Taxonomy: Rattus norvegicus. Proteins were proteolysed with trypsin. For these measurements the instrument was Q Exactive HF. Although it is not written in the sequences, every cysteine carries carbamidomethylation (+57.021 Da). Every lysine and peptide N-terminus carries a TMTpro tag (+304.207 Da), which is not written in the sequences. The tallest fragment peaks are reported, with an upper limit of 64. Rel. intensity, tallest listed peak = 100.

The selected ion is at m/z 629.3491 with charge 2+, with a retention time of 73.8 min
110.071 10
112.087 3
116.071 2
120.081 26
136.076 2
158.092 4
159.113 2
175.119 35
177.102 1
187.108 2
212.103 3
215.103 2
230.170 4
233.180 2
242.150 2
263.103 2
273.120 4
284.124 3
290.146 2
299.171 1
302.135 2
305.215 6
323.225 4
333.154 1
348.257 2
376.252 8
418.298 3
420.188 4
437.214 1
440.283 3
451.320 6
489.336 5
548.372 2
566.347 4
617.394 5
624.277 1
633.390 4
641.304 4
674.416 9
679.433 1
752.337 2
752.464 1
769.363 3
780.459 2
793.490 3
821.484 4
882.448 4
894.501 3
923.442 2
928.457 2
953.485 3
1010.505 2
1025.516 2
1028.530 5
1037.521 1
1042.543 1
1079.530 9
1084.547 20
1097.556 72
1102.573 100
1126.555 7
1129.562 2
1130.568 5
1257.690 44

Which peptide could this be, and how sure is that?
ALQGFFDR (confidence 99%)

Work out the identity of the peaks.
112.087: Imm-R-NH3; 120.081: Imm-F; 158.092: y(1)-NH3; 175.119: y(1); 273.120: y(2)-NH3; 290.146: y(2); 299.171: int(LQG); 305.215: cleaved tag; 333.154: int(QGF); 348.257: a(1); 376.252: b(1); 420.188: y(3)-NH3; 437.214: y(3); 489.336: b(2); 617.394: b(3); 624.277: y(5)-NH3; 641.304: y(5); 674.416: b(4); 752.337: y(6)-NH3; 769.363: y(6); 793.490: a(5); 821.484: b(5); 882.448: y(7); 1257.690: precursor

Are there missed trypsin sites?
Missed cleavages: none.

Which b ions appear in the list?
b1, b2, b3, b4 and b5.

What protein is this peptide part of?
Solute carrier family 4 member 1 adaptor protein (Slc4a1ap, A0A8I6A1K0), residues 319 to 326.